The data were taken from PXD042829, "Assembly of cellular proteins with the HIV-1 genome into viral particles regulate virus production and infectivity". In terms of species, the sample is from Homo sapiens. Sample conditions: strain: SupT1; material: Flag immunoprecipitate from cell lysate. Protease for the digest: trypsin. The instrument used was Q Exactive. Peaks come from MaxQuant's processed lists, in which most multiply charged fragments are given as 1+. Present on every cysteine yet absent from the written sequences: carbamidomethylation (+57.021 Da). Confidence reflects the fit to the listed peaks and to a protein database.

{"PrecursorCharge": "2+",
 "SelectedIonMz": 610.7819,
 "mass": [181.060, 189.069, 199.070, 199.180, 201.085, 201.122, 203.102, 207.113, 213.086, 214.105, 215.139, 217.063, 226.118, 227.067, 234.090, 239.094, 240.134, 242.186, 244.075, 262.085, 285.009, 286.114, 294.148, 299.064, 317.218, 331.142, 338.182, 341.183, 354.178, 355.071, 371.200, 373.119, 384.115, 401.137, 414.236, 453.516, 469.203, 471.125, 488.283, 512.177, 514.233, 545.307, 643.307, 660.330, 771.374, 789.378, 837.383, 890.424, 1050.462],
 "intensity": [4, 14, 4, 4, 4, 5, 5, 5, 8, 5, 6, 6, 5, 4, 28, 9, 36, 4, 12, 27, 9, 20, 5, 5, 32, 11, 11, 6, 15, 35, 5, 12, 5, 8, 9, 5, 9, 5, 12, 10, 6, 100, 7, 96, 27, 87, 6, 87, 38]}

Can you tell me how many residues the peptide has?
12 residues.

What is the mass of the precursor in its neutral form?
Taking the proton mass 1.00728 off the m/z and then multiplying by 2 gives 1219.549 Da.

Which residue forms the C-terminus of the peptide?
K, that is, lysine.

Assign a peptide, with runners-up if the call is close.
GICTEDGGNGIK (prob. 99%)

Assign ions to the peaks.
545.307 y6
660.330 y7
890.424 y9
789.378 y8
1050.462 y10
317.218 y3
234.090 int(CT-CO)
262.085 int(CT)
771.374 y8-H2O
286.114 int(GGNG)
488.283 y5
244.075 int(CT-H2O)
331.142 b3
414.236 y4-NH3
643.307 y7-NH3
242.186 y2-H2O